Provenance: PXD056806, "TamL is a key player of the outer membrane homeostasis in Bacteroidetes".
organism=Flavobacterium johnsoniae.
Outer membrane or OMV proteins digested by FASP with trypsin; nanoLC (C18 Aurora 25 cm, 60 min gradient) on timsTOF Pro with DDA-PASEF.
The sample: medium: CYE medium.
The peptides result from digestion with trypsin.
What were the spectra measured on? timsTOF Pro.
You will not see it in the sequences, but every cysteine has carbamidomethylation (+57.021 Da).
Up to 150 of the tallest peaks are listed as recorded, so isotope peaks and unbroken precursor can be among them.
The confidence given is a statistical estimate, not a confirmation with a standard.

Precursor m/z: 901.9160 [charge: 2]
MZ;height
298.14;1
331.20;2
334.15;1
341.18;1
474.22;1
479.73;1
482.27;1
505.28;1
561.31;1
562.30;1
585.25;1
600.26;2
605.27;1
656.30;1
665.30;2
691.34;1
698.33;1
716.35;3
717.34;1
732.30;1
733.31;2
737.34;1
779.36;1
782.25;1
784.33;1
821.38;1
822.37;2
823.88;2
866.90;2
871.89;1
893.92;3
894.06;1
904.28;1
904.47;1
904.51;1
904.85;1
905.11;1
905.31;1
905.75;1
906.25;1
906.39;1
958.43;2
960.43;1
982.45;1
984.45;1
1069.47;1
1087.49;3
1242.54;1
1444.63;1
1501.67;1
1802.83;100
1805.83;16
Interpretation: ASSLDLEEHMEKEER (low, 60%)
Precursor neutral mass: 1801.817 Da
Peaks accounted for: y4 561.31 | y6 821.38 | y7 958.43 | y7 2+ 479.73 | y8 1087.49 | y10 2+ 665.30 | y11 1444.63 | y12 2+ 779.36 | b5 474.22 | b7 716.35 | b9 982.45 | b11 1242.54 | y8-H2O 1069.47 | y9-NH3 2+ 600.26 | y10-H2O 2+ 656.30 | b4-H2O 341.18 | b7-H2O 698.33 | p 1802.83